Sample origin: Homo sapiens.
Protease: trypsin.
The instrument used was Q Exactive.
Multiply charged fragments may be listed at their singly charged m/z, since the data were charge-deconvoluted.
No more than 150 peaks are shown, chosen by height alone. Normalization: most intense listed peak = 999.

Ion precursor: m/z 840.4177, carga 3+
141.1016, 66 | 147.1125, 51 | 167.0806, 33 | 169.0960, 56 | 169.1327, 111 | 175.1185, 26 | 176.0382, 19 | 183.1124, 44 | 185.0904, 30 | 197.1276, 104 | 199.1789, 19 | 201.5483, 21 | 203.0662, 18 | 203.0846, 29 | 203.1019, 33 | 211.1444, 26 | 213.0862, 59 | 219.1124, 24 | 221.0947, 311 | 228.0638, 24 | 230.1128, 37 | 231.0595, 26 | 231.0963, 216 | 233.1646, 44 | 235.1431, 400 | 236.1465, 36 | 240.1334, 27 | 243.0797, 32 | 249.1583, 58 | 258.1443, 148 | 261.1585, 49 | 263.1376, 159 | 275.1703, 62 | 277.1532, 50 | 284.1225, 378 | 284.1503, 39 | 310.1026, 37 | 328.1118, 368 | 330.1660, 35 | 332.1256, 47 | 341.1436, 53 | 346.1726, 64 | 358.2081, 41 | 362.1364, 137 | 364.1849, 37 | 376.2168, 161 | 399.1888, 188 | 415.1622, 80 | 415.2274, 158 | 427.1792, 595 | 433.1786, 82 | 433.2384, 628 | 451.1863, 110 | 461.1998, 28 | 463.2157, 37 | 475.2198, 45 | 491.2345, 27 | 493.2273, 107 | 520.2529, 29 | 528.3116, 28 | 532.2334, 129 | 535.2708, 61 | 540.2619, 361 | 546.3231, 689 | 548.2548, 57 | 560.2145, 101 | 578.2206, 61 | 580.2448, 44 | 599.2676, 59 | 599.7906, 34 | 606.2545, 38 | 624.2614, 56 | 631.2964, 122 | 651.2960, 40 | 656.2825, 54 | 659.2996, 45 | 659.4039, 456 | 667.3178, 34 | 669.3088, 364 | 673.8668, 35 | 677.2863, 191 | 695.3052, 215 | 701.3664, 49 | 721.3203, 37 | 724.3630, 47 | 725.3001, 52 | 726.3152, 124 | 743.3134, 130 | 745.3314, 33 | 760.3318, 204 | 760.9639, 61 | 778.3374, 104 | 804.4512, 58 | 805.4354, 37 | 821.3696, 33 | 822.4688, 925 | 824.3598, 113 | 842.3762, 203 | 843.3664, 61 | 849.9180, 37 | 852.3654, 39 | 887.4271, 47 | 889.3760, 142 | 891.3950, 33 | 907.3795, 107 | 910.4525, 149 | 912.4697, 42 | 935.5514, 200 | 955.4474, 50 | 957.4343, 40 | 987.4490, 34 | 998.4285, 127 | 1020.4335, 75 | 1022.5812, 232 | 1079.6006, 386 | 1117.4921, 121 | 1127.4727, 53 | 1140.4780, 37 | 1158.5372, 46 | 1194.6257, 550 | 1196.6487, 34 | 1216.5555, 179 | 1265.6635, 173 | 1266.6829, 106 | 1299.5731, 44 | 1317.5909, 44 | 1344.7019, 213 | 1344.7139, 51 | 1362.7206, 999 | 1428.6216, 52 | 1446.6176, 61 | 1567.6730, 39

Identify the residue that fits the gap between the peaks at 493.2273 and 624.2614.
A difference of 131.0341 is observed; it matches methionine (M), residue mass 131.0405.

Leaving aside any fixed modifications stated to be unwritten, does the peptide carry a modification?
Negative.

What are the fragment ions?
m/z 147.1125: y1+ +K
m/z 275.1703: y2+ +Q
m/z 376.2168: y3+ +T
m/z 433.2384: y4+ +G
m/z 546.3231: y5+ +L
m/z 659.4039: y6+ +I
m/z 822.4688: y7+ +Y
m/z 935.5514: y8+ +L
m/z 1022.5812: y9+ +S
m/z 1079.6006: y10+ +G
m/z 1194.6257: y11+ +D
m/z 1265.6635: y12+ +A
m/z 1362.7206: y13+ +P
m/z 263.1376: b2+ +YV
m/z 364.1849: b3+ +T
m/z 493.2273: b4+ +E
m/z 624.2614: b5+ +M
m/z 695.3052: b6+ +A
m/z 842.3762: b7+ +F
m/z 955.4474: b8+ +L
m/z 258.1443: y2-NH3+
m/z 358.2081: y3-H2O+
m/z 415.2274: y4-H2O+
m/z 528.3116: y5-H2O+
m/z 804.4512: y7-H2O+
m/z 805.4354: y7-NH3+
m/z 1344.7139: y13-H2O+
m/z 346.1726: b3-H2O+
m/z 475.2198: b4-H2O+
m/z 606.2545: b5-H2O+
m/z 677.2863: b6-H2O+
m/z 824.3598: b7-H2O+
m/z 235.1431: a2+
m/z 141.1016: int. PA-CO
m/z 169.0960: int. PA
m/z 185.0904: int. DP-CO
m/z 203.0662: int. SD
m/z 203.0846: int. MA
m/z 203.1019: int. TE-CO
m/z 213.0862: int. DP
m/z 219.1124: int. AF
m/z 230.1128: int. TQ
m/z 231.0963: int. TE
m/z 233.1646: int. FL-CO
m/z 249.1583: int. LY-CO
m/z 261.1585: int. FL
m/z 277.1532: int. LY
m/z 284.1225: int. DPA
m/z 330.1660: int. VTE
m/z 332.1256: int. EMA
m/z 341.1436: int. PADG
m/z 362.1364: int. TEM
m/z 463.2157: int. FLSD
m/z 236.1465: a2+ isotope

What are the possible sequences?
YVTEMAFLSDPADGSLYILGTQK 0.99

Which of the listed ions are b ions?
b2, b3, b4, b5, b6, b7 and b8.

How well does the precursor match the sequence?
The calculated m/z comes out at 840.4173, for an error of +0.4 ppm.

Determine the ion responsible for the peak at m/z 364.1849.
You are looking at b3+ at m/z 364.1849, which corresponds to the first 3 residues (YVT), charge 1+.

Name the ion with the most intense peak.
mz=1362.7206; ion=y13+; description=the last 13 residues (PADGSLYILGTQK), charge 1+